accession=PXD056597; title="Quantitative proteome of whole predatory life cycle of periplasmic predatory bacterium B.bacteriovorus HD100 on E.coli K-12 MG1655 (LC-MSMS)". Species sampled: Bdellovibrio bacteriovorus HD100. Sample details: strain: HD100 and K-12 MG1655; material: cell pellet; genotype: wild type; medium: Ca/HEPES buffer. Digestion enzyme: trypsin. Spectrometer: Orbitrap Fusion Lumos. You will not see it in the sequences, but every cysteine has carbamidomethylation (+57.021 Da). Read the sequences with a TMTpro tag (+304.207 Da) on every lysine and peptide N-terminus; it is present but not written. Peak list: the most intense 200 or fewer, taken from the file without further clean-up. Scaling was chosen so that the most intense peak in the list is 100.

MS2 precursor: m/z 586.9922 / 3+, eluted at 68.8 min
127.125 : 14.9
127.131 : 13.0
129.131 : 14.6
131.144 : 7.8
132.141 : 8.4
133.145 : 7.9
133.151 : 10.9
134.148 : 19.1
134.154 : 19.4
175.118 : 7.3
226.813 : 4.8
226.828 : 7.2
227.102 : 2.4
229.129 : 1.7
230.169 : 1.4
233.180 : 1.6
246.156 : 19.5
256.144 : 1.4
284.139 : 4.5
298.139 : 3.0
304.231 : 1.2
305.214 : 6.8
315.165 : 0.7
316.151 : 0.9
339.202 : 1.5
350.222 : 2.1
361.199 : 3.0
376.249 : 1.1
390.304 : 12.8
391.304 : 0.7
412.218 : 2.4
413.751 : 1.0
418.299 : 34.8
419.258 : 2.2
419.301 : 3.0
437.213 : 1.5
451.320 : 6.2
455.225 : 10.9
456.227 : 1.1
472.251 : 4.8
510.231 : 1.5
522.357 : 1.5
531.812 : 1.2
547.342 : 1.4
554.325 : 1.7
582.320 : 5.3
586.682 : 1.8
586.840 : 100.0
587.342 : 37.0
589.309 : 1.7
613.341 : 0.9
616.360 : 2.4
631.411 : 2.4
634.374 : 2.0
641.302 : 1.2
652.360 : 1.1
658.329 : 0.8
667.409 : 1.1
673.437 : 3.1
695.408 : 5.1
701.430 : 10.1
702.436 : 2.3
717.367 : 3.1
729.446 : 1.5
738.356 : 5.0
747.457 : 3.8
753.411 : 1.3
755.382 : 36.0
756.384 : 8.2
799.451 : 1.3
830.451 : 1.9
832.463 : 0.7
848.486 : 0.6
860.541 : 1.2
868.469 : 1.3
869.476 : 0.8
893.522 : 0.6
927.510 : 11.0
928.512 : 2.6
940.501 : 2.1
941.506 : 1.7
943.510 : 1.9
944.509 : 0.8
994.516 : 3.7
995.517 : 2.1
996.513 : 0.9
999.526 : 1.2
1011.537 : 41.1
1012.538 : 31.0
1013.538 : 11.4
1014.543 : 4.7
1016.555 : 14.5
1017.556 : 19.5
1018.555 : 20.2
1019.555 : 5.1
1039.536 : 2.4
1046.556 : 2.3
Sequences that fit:
1. NYIHPLQVEWR	90%
PTMs: only the fixed ones | Theoretical neutral mass: 1757.9538 Da | Share of listed intensity explained: 24% | Bonds covered: 9 of 10 | From protein: Uncharacterized protein (Bd3119, Q6MIN4) | Position in protein: 412-422 | Order not fixed by the main ion series: V8-E9
Annotated peaks: 134.154 is reporter ion, 134.148 is reporter ion, 127.125 is reporter ion, 129.131 is reporter ion, 127.131 is reporter ion, 927.510 is y7, 133.151 is reporter ion, 132.141 is reporter ion, 133.145 is reporter ion, 131.144 is reporter ion, 175.118 is y1, 305.214 is cleaved tag, 582.320 is b2, 695.408 is b3, 717.367 is y5, 361.199 is y2, 928.512 is y7 13C, 1046.556 is y8-H2O, 419.258 is b1, 830.451 is y6, 589.309 is y4, 554.325 is a2, 667.409 is a3, 832.463 is b4